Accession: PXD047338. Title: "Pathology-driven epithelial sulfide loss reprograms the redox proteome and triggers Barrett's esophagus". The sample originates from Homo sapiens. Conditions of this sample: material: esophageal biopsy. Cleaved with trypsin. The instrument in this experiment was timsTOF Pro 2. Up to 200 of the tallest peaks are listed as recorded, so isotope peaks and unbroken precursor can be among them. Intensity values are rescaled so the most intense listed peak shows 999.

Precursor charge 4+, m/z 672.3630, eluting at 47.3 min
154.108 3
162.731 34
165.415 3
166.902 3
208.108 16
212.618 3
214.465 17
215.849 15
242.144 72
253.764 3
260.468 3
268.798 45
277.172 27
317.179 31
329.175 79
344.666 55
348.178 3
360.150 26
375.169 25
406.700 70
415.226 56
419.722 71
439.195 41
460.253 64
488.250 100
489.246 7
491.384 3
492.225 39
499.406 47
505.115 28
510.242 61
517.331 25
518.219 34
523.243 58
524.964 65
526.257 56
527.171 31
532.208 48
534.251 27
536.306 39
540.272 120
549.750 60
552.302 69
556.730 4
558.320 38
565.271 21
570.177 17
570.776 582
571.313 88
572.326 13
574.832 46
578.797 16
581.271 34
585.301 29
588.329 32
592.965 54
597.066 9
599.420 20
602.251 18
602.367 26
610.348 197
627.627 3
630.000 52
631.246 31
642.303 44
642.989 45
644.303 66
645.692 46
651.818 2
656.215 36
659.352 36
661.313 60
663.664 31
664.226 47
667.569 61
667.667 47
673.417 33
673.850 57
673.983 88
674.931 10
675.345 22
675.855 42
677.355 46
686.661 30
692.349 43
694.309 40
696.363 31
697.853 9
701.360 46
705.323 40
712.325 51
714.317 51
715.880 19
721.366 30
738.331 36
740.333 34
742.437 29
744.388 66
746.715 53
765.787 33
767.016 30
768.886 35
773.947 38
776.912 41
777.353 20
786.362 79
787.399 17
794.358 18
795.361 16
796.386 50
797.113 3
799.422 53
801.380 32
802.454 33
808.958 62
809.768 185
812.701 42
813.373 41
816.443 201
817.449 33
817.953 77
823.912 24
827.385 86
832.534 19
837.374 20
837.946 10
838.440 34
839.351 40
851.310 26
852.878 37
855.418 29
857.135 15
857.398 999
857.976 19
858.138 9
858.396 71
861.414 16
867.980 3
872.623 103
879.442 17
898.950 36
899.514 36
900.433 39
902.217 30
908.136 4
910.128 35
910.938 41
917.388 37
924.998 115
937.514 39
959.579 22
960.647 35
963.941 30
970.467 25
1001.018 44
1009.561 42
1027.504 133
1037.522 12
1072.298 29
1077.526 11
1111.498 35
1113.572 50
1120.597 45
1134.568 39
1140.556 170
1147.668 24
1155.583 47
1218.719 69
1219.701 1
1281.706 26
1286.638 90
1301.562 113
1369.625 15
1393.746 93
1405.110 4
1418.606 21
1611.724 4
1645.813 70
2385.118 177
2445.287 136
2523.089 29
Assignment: LQPGGSLNANTSNTIASTSATTPVKKK - 60%
Identified fragments: 599.420 (y5) | 959.579 (y9) | 1147.668 (y11 +ST) | 1218.719 (y12 +A) | 773.947 (y15(2+) +NTI) | 867.980 (y17(2+) +TS) | 924.998 (y18(2+) +N) | 2445.287 (y25) | 540.272 (b6) | 838.440 (b9 +LNA) | 1140.556 (b12 +NTS) | 808.958 (y16-17(2+)) | 523.243 (b6-17)